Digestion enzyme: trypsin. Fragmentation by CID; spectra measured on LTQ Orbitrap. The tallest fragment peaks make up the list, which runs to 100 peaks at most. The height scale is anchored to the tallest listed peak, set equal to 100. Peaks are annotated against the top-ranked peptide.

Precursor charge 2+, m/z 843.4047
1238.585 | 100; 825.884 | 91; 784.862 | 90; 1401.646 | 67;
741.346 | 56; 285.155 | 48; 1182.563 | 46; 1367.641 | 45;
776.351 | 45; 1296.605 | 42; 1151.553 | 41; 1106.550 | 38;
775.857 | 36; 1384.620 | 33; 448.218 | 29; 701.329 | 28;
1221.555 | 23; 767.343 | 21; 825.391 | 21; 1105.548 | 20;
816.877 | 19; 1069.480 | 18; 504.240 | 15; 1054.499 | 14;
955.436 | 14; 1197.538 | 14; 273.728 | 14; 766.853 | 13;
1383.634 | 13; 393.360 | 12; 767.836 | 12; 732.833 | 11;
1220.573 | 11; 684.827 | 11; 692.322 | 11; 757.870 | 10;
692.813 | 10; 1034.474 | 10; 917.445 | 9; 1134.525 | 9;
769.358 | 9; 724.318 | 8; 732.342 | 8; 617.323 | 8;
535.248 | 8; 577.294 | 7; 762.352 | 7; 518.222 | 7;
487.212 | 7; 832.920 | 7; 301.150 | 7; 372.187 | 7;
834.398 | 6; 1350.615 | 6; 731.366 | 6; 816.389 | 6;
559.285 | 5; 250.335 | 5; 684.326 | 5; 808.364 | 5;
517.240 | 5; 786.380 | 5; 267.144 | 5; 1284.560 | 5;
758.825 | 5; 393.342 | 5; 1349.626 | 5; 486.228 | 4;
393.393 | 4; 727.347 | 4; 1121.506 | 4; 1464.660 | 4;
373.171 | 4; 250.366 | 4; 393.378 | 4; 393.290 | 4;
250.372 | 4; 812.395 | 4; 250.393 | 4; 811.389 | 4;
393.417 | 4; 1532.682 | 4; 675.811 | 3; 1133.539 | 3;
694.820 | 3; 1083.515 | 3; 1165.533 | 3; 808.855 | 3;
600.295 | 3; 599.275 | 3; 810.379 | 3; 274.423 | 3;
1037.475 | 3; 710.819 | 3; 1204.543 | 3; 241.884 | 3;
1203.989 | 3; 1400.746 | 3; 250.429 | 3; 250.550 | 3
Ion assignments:
* 504.240 = y5
* 617.323 = y6 +L
* 731.366 = y7 +N
* 917.445 = y8 +W
* 1054.499 = y9 +H
* 1151.553 = y10 +P
* 1238.585 = y11 +S
* 1401.646 = y12 +Y
* 701.329 = y12^2
* 757.870 = y13^2 +I
* 786.380 = y14^2 +G
* 285.155 = b3 +NGI
* 448.218 = b4 +Y
* 535.248 = b5 +S
* 769.358 = b7 +PH
* 955.436 = b8 +W
* 1069.480 = b9 +N
* 1182.563 = b10 +L
* 1296.605 = b11 +N
* 1367.641 = b12 +A
* 684.326 = b12^2
* 741.346 = b13^2 +N
* 784.862 = b14^2 +S
* 301.150 = y3-18
* 372.187 = y4-18
* 373.171 = y4-17
* 486.228 = y5-18
* 487.212 = y5-17
* 600.295 = y6-17
* 1037.475 = y9-17
* 1133.539 = y10-18
* 1134.525 = y10-17
* 1220.573 = y11-18
* 1221.555 = y11-17
* 1383.634 = y12-18
* 1384.620 = y12-17
* 692.322 = y12-18^2
* 692.813 = y12-17^2
* 267.144 = b3-18
* 517.240 = b5-18
* 518.222 = b5-17
* 1165.533 = b10-17
* 1349.626 = b12-18
* 1350.615 = b12-17
* 675.811 = b12-17^2
* 1464.660 = b13-17
* 732.342 = b13-18^2
* 732.833 = b13-17^2
* 775.857 = b14-18^2
* 776.351 = b14-17^2
* 834.398 = parent-18^2
Peptide call: NGIYSPHWNLNANSV
Estimated probability: 99%
Formula: C75H108N22O23
Precursor error: -0.5 ppm
Explained intensity: 69%
Bonds covered: 14 of 14
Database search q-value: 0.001
Neutral mass: 1684.795 Da
Peptide ends: one end was not made by the enzyme
Order not shown by the fragments: none